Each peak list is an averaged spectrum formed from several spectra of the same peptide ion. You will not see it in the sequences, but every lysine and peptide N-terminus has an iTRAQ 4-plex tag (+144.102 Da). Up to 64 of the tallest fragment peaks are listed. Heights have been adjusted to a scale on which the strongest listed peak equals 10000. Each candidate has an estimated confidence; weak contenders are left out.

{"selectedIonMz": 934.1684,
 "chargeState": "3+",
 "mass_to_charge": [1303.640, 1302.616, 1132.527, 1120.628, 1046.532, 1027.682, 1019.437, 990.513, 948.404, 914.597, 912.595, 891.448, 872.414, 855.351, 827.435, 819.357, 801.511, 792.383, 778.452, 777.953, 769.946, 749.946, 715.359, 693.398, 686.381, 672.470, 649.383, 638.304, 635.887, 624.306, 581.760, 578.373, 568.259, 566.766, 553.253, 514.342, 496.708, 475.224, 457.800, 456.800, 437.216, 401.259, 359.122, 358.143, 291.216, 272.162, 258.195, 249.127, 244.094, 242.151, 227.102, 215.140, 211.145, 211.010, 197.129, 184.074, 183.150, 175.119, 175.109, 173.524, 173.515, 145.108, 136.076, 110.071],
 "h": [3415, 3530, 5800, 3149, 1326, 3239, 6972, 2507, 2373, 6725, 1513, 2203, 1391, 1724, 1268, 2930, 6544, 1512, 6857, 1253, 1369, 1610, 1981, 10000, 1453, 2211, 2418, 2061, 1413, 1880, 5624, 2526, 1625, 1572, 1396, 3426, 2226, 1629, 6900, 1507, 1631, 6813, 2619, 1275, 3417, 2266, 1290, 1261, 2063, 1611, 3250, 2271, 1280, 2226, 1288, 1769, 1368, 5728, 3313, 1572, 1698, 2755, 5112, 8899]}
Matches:
#1 KAALEIIQDDLGILAENHMFDR	99%
Modifications: only the fixed ones | Calculated monoisotopic mass: 2799.4833 Da | Intensity explained: 60% | Residues the ladder does not order: K1-L4, N17-H18, F20-D21
What each peak is: imm(H) at 110.071, cleaved tag at 145.108, y1 at 175.119, internal IQ at 242.151, internal QD at 244.094, internal QDD at 359.122, b5^2 at 401.259, y3 at 437.216, b6^2 at 457.800, b7^2 at 514.342, y9^2 at 566.766, y4 at 568.259, b8^2 at 578.373, b9^2 at 635.887, b4 at 672.470, b10^2 at 693.398, b11^2 at 749.946, b12-17^2 at 769.946, b12^2 at 778.452, b5 at 801.511, y6 at 819.357, b6 at 914.597, y7 at 948.404, y8 at 1019.437, b7 at 1027.682, y9 at 1132.527, y11 at 1302.616, y11+i at 1303.640

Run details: The sample under study is from Plasmodium falciparum. How were the ions fragmented? By HCD.